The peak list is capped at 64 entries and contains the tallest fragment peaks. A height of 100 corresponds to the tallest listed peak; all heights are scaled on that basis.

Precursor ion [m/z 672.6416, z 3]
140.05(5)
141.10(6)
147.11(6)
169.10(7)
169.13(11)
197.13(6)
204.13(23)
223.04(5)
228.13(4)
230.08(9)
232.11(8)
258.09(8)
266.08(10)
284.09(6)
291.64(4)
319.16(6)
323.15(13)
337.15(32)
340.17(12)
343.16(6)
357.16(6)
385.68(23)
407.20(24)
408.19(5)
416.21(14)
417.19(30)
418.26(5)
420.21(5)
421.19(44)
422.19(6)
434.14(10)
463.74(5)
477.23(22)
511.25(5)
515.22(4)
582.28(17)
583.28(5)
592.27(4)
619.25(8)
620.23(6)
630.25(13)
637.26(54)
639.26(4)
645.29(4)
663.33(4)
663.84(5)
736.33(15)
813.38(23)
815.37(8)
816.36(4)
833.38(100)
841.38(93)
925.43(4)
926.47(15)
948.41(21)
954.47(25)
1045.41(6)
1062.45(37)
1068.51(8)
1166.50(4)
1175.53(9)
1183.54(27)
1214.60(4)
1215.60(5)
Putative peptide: C(cam)VRPC(cam)PAINDPVC(cam)GTDGK
How sure: confident
Other possibilities: none
Modified residues: carbamidomethylation on C1, carbamidomethylation on C5 and carbamidomethylation on C13; Theoretical neutral mass: 2014.9023 Da; Matched intensity: 84%; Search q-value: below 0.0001; Protein match: Kazal-like domain-containing protein (NEMVEDRAFT_v1g2890, A7S1Y7); Position in protein: 1-18; Neutral mass: 2014.903 Da; Residues whose order the peaks leave open: C1-R3, P4-C5
Interpreted peaks:
140.05(5) = unknown
141.10(6) = int PA-CO
147.11(6) = y1+
169.10(7) = int PA
169.13(11) = int PV-CO
197.13(6) = int PV
204.13(23) = y2+
223.04(5) = unknown
228.13(4) = int IN
230.08(9) = int ND
232.11(8) = a2+
258.09(8) = int PC(cam)
266.08(10) = unknown
284.09(6) = unknown
291.64(4) = unknown
319.16(6) = y3+
323.15(13) = unknown
337.15(32) = b5++
340.17(12) = unknown
343.16(6) = int IND
357.16(6) = int PVC(cam)
385.68(23) = b6++
407.20(24) = unknown
408.19(5) = y8-H2O++
416.21(14) = b3+
417.19(30) = y8++
418.26(5) = unknown
420.21(5) = y4+
421.19(44) = b7++
422.19(6) = unknown
434.14(10) = int C(cam)GTD
463.74(5) = unknown
477.23(22) = y5+
511.25(5) = int RPC(cam)P
515.22(4) = int PVC(cam)GT
582.28(17) = unknown
583.28(5) = unknown
592.27(4) = b10++
619.25(8) = y6-H2O+
620.23(6) = y6-NH3+
630.25(13) = int PVC(cam)GTD
637.26(54) = y6+
639.26(4) = unknown
645.29(4) = unknown
663.33(4) = unknown
663.84(5) = unknown
736.33(15) = y7+
813.38(23) = a7+
815.37(8) = y8-H2O+
816.36(4) = y8-NH3+
833.38(100) = y8+
841.38(93) = b7+
925.43(4) = unknown
926.47(15) = a8+
948.41(21) = y9+
954.47(25) = b8+
1045.41(6) = unknown
1062.45(37) = y10+
1068.51(8) = b9+
1166.50(4) = b10-NH3+
1175.53(9) = y11+
1183.54(27) = b10+
1214.60(4) = unknown
1215.60(5) = unknown

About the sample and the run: Derived from Nematostella vectensis. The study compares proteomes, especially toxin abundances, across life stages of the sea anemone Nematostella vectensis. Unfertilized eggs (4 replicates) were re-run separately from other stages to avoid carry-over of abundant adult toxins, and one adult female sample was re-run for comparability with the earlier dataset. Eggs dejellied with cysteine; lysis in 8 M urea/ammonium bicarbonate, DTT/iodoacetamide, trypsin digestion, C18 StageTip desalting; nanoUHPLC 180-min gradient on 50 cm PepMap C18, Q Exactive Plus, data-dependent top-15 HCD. The protein sample was treated with trypsin for digestion. Fragmentation | HCD.